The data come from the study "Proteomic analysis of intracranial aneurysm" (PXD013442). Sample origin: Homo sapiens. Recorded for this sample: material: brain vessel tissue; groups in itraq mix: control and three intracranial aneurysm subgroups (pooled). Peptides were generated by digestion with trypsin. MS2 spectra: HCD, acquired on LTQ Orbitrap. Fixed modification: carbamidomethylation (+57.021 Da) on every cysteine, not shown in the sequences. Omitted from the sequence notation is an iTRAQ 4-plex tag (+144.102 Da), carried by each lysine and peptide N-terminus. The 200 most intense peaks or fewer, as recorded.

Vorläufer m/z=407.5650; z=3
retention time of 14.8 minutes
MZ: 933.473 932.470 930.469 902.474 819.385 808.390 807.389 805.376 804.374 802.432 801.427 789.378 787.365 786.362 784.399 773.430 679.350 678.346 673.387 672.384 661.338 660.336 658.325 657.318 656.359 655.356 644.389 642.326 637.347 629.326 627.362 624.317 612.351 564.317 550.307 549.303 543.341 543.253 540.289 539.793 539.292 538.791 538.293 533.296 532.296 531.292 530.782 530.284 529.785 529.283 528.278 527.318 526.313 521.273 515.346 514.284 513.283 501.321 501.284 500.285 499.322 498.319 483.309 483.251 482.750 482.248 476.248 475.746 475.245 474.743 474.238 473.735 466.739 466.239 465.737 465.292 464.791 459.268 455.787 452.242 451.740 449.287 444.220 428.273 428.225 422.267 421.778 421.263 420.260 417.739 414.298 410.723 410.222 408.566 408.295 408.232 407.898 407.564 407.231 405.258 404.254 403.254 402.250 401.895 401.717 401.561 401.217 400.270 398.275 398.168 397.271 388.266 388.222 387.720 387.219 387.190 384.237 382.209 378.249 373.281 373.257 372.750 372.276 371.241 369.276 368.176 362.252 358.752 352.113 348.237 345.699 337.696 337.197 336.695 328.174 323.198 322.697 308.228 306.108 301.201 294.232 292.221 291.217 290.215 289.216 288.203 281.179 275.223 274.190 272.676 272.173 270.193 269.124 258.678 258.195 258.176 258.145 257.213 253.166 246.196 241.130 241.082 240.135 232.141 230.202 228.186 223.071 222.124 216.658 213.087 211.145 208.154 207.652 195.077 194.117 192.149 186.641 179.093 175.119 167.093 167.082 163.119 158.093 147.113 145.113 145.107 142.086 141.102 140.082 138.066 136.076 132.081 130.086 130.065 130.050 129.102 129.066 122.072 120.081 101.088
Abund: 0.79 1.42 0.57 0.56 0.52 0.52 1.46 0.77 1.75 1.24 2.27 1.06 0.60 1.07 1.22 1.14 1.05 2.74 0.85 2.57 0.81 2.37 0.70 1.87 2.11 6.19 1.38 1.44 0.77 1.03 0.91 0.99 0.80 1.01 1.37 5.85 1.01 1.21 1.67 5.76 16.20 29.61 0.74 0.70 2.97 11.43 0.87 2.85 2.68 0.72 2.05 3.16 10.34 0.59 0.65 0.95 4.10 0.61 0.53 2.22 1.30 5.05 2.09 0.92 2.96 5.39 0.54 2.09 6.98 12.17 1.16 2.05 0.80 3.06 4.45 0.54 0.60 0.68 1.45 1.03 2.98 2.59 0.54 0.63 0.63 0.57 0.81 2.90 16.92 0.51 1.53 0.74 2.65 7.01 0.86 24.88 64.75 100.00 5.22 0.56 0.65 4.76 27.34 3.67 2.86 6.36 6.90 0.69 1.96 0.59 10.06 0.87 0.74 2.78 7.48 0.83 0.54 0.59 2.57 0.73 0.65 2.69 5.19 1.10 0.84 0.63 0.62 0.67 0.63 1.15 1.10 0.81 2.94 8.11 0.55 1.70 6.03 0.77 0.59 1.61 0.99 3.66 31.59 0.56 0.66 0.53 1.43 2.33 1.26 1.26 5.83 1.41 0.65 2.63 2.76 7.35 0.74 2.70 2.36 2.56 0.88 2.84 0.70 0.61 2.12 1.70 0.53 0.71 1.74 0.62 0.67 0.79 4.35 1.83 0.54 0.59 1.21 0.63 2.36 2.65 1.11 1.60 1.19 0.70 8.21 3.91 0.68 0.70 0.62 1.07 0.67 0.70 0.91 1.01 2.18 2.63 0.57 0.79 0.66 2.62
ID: LREEEEK
Posterior probability: 0.75
Other possibilities: none found
Measured neutral mass: 1219.673 Da
Fragment annotation:
- b2^2, 207.652
- b2^2+i, 208.154
- a1, 230.202
- b1, 258.195
- b3^2, 272.173
- b3^2+i, 272.676
- y1-NH3, 274.190
- y1, 291.217
- y1+i, 292.221
- b4^2, 336.695
- b4^2+i, 337.197
- b4^2+2i, 337.696
- b2-NH3, 397.271
- b2-NH3+i, 398.275
- b5^2, 401.217
- precursor-H2O^3, 401.561
- b5^2+i, 401.717
- precursor-H2O^3+i, 401.895
- y2-H2O, 402.250
- y2-H2O+i, 403.254
- y2-H2O+2i, 404.254
- precursor^3, 407.564
- precursor^3+i, 407.898
- precursor^3+2i, 408.232
- precursor^3+3i, 408.566
- b2, 414.298
- y2, 420.260
- y2+i, 421.263
- y2+2i, 422.267
- b6^2, 465.737
- b6^2+i, 466.239
- b6^2+2i, 466.739
- y6-NH3^2, 473.735
- y6-NH3^2+i, 474.238
- y6^2, 482.248
- y6^2+i, 482.750
- y6^2+2i, 483.251
- a3, 515.346
- b3-NH3, 526.313
- b3-NH3+i, 527.318
- y3-H2O, 531.292
- y3-H2O+i, 532.296
- y3-H2O+2i, 533.296
- b3, 543.341
- y3, 549.303
- y3+i, 550.307
- a4, 644.389
- b4-NH3, 655.356
- b4-NH3+i, 656.359
- y4-H2O, 660.336
- y4-H2O+i, 661.338
- b4, 672.384
- b4+i, 673.387
- y4, 678.346
- y4+i, 679.350
- a5, 773.430
- b5-NH3, 784.399
- y5-H2O, 789.378
- b5, 801.427
- b5+i, 802.432
- y5, 807.389
- y5+i, 808.390
- a6, 902.474
- b6, 930.469